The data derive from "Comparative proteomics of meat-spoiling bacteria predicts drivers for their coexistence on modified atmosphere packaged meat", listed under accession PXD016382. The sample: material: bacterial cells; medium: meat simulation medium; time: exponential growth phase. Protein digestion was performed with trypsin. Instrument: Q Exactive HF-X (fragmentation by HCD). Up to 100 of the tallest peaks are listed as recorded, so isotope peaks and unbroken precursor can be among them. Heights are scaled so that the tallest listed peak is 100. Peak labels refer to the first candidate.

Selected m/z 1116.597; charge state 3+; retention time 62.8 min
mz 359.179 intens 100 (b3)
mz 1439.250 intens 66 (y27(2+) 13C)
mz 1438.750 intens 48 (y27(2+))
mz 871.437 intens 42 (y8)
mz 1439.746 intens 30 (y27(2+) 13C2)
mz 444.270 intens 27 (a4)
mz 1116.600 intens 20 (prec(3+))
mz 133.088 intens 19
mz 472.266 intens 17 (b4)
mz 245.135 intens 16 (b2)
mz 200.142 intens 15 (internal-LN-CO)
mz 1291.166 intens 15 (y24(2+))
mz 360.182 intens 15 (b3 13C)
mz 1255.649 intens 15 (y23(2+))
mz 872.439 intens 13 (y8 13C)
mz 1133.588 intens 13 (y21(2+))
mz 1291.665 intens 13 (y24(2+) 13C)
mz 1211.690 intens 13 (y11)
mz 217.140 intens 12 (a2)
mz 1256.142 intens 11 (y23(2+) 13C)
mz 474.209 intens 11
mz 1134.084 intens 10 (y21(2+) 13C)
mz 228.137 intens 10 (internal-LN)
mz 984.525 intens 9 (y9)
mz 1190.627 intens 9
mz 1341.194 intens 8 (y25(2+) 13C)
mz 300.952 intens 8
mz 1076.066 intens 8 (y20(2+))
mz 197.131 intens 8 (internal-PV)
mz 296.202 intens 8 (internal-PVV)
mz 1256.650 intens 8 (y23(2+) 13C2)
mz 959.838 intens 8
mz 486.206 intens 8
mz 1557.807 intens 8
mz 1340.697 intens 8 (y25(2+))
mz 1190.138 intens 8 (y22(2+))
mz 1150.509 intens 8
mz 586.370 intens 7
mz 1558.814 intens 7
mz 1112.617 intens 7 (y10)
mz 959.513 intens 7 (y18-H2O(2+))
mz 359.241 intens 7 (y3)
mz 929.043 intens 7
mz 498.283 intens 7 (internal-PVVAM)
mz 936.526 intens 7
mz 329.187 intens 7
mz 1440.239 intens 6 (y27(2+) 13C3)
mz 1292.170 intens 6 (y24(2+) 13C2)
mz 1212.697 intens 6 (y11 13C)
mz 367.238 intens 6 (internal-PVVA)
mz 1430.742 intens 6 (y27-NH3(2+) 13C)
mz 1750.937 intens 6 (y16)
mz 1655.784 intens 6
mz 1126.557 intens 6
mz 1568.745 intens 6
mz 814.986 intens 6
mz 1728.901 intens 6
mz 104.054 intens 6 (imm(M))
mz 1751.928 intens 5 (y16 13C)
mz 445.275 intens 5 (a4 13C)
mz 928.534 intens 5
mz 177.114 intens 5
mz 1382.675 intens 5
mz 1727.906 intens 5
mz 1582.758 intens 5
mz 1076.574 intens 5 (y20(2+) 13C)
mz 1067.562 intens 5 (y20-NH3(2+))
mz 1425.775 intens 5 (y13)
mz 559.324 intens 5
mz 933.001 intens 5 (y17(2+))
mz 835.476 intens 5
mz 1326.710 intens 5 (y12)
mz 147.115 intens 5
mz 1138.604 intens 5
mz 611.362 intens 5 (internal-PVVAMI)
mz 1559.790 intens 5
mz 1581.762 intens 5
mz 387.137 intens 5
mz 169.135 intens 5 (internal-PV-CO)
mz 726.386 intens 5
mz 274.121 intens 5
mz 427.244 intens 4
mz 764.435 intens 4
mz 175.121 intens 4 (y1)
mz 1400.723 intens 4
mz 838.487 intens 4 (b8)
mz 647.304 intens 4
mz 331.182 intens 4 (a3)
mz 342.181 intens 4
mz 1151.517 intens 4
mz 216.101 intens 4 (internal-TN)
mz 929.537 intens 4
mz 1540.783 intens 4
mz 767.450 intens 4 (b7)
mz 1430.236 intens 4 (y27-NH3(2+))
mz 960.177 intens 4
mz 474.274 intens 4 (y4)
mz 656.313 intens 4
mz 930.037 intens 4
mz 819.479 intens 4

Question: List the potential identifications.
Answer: MLNIPVVAMIDTNANPEVVDVKIPANDDAIR
Match confidence: confident, 99%
Alternatives: -

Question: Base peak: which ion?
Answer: m/z 359.179: b3, the first 3 residues (MLN), charge 1+.

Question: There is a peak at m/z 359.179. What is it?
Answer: The peak at m/z 359.179 comes from b3, that is, the first 3 residues (MLN), charge 1+.

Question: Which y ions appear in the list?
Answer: y1, y3, y4, y8, y9, y10, y11, y12, y13, y16, y17, y20, y21, y22, y23, y24, y25 and y27.